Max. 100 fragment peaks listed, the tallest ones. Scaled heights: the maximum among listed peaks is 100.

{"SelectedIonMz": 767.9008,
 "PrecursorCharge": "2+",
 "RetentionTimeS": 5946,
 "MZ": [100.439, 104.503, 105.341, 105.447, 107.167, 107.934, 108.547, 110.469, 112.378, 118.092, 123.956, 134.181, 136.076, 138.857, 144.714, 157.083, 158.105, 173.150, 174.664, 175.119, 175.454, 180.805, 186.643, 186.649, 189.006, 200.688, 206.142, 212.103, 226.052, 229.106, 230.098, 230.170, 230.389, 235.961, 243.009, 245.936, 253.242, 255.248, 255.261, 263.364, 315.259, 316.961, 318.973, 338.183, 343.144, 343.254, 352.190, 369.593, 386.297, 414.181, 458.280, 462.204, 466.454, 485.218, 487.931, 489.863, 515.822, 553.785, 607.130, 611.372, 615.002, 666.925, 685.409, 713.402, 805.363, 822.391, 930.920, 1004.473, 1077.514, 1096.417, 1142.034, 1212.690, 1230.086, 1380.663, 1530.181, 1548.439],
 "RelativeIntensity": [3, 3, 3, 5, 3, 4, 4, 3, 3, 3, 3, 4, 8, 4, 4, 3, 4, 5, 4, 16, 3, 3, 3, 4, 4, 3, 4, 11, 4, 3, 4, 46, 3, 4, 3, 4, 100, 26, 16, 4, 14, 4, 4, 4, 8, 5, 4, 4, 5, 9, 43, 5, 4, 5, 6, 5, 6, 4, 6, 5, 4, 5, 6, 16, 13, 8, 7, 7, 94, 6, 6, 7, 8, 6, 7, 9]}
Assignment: (tmt)-LDPSAPGGMAAYR
Confidence: fairly high
Calculated monoisotopic mass: 1533.7813 Da
Precursor error: +3.8 ppm
Backbone bonds with an ion: 5 of 12
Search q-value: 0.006
Protein: Xanthine dehydrogenase/oxidase (A0A3Q2CXN6)
Protein positions: 514-526
Order not fixed by the main ion series: P3-A5, P6-A11
Fragment assignments:
136.076  Y immonium
175.119  y1
212.103  internal PGG
230.170  cleaved tag
315.259  a1
338.183  y2
343.144  internal PGGM
343.254  b1
414.181  internal PGGMA
458.280  b2
485.218  internal PGGMAA
685.409  a5
713.402  b5
805.363  y8-NH3
822.391  y8
1077.514  y11

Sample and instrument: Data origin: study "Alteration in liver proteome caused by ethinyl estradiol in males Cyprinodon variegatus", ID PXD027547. Biological source: Cyprinodon variegatus. Sample conditions: run type: fraction series; material: liver; sex: male; TMT mix: 5 ethinyl estradiol 100 ng/L pools and 5 solvent control (DMSO) pools; time: 7 days exposure. Enzyme used for proteolysis: trypsin. Instrument of acquisition: LTQ Orbitrap Elite.